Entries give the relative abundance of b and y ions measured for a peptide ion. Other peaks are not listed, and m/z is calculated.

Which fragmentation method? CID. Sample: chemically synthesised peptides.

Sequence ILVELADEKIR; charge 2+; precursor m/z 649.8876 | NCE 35
{227.18, 27} b2
{288.20, 11} y2
{326.24, 8} b3
{330.69, 3} y5^2
{366.21, 5} y6^2
{416.30, 18} y3
{422.75, 31} y7^2
{455.29, 28} b4
{487.27, 23} y8^2
{506.29, 3} b9^2
{536.80, 100} y9^2
{545.34, 55} y4
{568.37, 15} b5
{593.35, 53} y10^2
{639.41, 8} b6
{660.37, 43} y5
{731.40, 86} y6
{754.43, 16} b7
{844.49, 62} y7
{883.48, 7} b8
{973.53, 61} y8
{1011.57, 4} b9
{1072.60, 54} y9
{1124.66, 18} b10

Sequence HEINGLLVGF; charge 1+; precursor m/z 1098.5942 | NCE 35
{494.24, 4} b4
{551.26, 4} b5
{664.34, 16} b6
{719.41, 2} y7
{777.43, 33} b7
{832.49, 4} y8
{876.49, 100} b8
{933.52, 31} b9

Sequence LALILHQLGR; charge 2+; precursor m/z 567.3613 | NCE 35
{175.12, 2} y1
{185.13, 10} b2
{232.14, 6} y2
{298.21, 40} b3
{305.67, 8} y5^2
{345.22, 13} y3
{362.22, 9} y6^2
{411.30, 34} b4
{418.76, 21} y7^2
{451.79, 1} b8^2
{473.28, 31} y4
{475.30, 55} y8^2
{480.31, 2} b9^2
{510.82, 25} y9^2
{524.38, 11} b5
{610.34, 100} y5
{661.44, 17} b6
{723.43, 97} y6
{789.50, 12} b7
{836.51, 29} y7
{902.58, 9} b8
{949.59, 9} y8
{959.60, 3} b9

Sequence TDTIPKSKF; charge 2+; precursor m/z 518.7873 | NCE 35
{166.09, 3} y1
{217.08, 9} b2
{294.18, 1} y2
{303.68, 4} y5^2
{318.13, 17} b3
{360.23, 1} y6^2
{381.21, 3} y3
{410.75, 26} y7^2
{431.21, 5} b4
{436.25, 6} b8^2
{468.26, 5} y8^2
{509.31, 21} y4
{606.36, 100} y5
{656.36, 3} b6
{719.45, 9} y6
{743.39, 2} b7
{820.49, 16} y7
{871.49, 9} b8

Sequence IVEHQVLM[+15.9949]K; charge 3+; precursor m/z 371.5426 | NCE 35
{147.11, 4} y1
{204.12, 1} y3^2
{213.16, 14} b2
{240.13, 4} b4^2
{253.65, 1} y4^2
{294.15, 5} y2
{304.16, 3} b5^2
{317.68, 2} y5^2
{342.20, 3} b3
{353.70, 34} b6^2
{386.21, 9} y6^2
{407.23, 4} y3
{410.24, 6} b7^2
{450.73, 90} y7^2
{479.26, 4} b4
{483.76, 2} b8^2
{500.27, 100} y8^2
{506.30, 6} y4
{634.36, 2} y5

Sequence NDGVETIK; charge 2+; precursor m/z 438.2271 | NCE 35
{147.11, 7} y1
{230.08, 36} b2
{260.20, 2} y2
{287.10, 8} b3
{323.69, 4} y6^2
{361.24, 8} y3
{381.21, 4} y7^2
{386.17, 22} b4
{490.29, 49} y4
{515.21, 2} b5
{589.36, 9} y5
{616.26, 1} b6
{646.38, 100} y6
{729.34, 4} b7
{761.40, 29} y7

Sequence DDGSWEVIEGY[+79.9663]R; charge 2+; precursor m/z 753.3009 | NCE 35
{288.08, 9} b3
{375.11, 8} b4
{418.15, 9} y2
{473.21, 4} y7^2
{475.17, 61} y3
{561.19, 12} b5
{566.25, 8} y8^2
{604.21, 37} y4
{609.76, 6} y9^2
{638.27, 22} y10^2
{690.24, 24} b6
{695.79, 24} y11^2
{717.30, 100} y5
{789.30, 33} b7
{816.37, 51} y6
{902.39, 25} b8
{945.41, 37} y7
{1031.43, 27} b9
{1088.45, 8} b10
{1131.49, 29} y8
{1218.52, 6} y9
{1275.54, 3} y10
{1331.48, 8} b11

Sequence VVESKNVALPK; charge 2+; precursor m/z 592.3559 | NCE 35
{199.14, 9} b2
{244.17, 59} y2
{272.16, 3} b5^2
{328.19, 5} b3
{329.18, 1} b6^2
{357.25, 38} y3
{385.25, 9} y7^2
{414.23, 2} b8^2
{415.22, 3} b4
{428.29, 19} y4
{428.77, 9} y8^2
{470.78, 16} b9^2
{493.29, 31} y9^2
{519.30, 5} b10^2
{527.36, 25} y5
{542.82, 17} y10^2
{543.31, 6} b5
{641.40, 1} y6
{657.36, 9} b6
{756.43, 14} b7
{769.49, 6} y7
{827.46, 40} b8
{856.53, 24} y8
{940.55, 100} b9
{985.57, 39} y9
{1037.60, 5} b10

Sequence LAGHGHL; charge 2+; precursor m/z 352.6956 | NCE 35
{132.10, 9} y1
{185.13, 37} b2
{218.62, 1} b5^2
{232.12, 3} y4^2
{242.15, 8} b3
{260.63, 72} y5^2
{269.16, 6} y2
{287.15, 46} b6^2
{296.15, 90} y6^2
{326.18, 19} y3
{379.21, 9} b4
{436.23, 6} b5
{463.24, 32} y4
{520.26, 100} y5
{573.29, 20} b6
{591.30, 51} y6

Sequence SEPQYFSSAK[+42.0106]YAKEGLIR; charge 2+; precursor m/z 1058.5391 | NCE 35
{314.13, 4} b3
{401.29, 6} y3
{442.19, 12} b4
{458.31, 56} y4
{560.33, 7} y9^2
{584.27, 6} b10^2
{587.35, 86} y5
{605.26, 27} b5
{639.36, 3} y11^2
{665.80, 9} b11^2
{682.88, 16} y12^2
{701.32, 16} b12^2
{715.45, 68} y6
{752.33, 19} b6
{756.41, 37} y13^2
{765.37, 5} b13^2
{786.48, 100} y7
{829.89, 10} b14^2
{837.95, 21} y14^2
{839.36, 31} b7
{858.40, 3} b15^2
{901.98, 10} y15^2
{914.94, 10} b16^2
{926.39, 6} b8
{949.55, 100} y8
{971.48, 4} b17^2
{997.43, 18} b9
{1015.02, 73} y17^2
{1119.65, 67} y9
{1167.53, 16} b10
{1190.69, 34} y10
{1277.72, 42} y11
{1330.59, 8} b11
{1364.75, 80} y12
{1401.63, 4} b12
{1511.82, 43} y13
{1529.73, 1} b13
{1658.77, 10} b14
{1674.89, 15} y14
{1715.79, 2} b15

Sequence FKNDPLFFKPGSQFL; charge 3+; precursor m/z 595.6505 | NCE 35
{276.17, 2} b2
{279.17, 9} y2
{358.19, 9} b6^2
{388.72, 2} y7^2
{431.73, 20} b7^2
{462.25, 8} y8^2
{505.24, 14} b4
{535.79, 20} y9^2
{569.31, 23} b9^2
{640.86, 2} y11^2
{646.35, 2} b11^2
{648.34, 24} y6
{689.86, 4} b12^2
{698.37, 1} y12^2
{715.38, 14} b6
{753.89, 98} b13^2
{755.39, 16} y13^2
{776.43, 10} y7
{819.44, 2} y14^2
{827.42, 100} b14^2
{862.45, 7} b7
{923.50, 15} y8
{1009.51, 5} b8
{1070.57, 5} y9

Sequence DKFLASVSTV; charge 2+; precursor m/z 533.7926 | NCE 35
{219.13, 12} y2
{244.13, 8} b2
{288.16, 18} b5^2
{306.17, 45} y3
{391.20, 5} b3
{405.23, 15} y4
{475.25, 10} b9^2
{476.28, 2} y9^2
{492.27, 70} y5
{504.28, 63} b4
{563.30, 55} y6
{575.32, 97} b5
{662.35, 28} b6
{676.39, 7} y7
{761.42, 100} b7
{823.46, 23} y8
{848.45, 13} b8
{949.50, 17} b9

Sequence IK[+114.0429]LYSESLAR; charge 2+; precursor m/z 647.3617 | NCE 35
{246.16, 2} y2
{356.23, 17} b2
{359.24, 2} y3
{446.27, 9} y4
{469.31, 18} b3
{575.31, 7} y5
{590.82, 31} y9^2
{632.38, 9} b4
{662.35, 24} y6
{719.41, 2} b5
{825.41, 53} y7
{848.45, 3} b6
{935.48, 1} b7
{938.49, 100} y8
{1048.57, 2} b8
{1119.60, 2} b9

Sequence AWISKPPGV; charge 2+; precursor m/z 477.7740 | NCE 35
{258.12, 84} b2
{349.22, 3} y7^2
{369.21, 6} y4
{371.21, 31} b3
{419.23, 10} b8^2
{442.26, 4} y8^2
{458.24, 7} b4
{497.31, 11} y5
{584.34, 68} y6
{586.33, 4} b5
{697.42, 100} y7
{837.46, 3} b8